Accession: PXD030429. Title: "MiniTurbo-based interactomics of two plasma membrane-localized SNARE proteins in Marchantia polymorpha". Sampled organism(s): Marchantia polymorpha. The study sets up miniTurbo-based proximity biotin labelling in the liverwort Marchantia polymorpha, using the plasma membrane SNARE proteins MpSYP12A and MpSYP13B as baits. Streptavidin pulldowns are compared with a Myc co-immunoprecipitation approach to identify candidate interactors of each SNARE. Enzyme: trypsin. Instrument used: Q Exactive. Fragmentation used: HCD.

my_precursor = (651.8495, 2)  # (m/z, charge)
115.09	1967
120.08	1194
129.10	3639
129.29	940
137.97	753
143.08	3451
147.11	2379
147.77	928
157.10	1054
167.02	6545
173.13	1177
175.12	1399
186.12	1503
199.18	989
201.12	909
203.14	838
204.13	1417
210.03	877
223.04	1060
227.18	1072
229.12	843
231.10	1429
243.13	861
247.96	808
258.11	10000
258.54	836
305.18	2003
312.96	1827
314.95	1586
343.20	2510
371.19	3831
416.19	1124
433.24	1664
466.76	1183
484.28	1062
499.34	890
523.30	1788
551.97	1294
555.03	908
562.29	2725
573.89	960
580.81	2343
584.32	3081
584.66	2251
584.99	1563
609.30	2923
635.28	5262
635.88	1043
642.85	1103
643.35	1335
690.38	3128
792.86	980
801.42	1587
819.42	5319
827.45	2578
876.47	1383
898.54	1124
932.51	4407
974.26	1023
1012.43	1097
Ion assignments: y(1) (147.11), y(2) (204.13), y(3) (305.18), y(4) (433.24), y(5) (562.29), y(6) (690.38), y(7) (819.42), y(8) (932.51), y(8)++ (466.76), y(9)++ (523.30), y(10)++ (580.81), b(2) (143.08), b(3) (258.11), b(4) (371.19), b(5) (484.28), y(1)-H2O (129.10), y(2)-H2O (186.12), y(7)-H2O (801.42), a(2) (115.09), a(4) (343.20), prec-H2O++ (642.85), int(LL-CO) (199.18), int(DL-CO) (201.12), int(LL) (227.18), int(DL) (229.12), int(LE) (243.13), prec-H2O++ isotope (643.35)
Proposed sequence: AADLLEKEQTGK
Certainty: 0.99
Chemical formula: C55H95N15O21 | Theoretical neutral mass: 1301.6827 Da | Intensity explained: 55% | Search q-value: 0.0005 | Taxon: Marchantia polymorpha | Observed mass: 1301.684 Da | Order taken from the database: none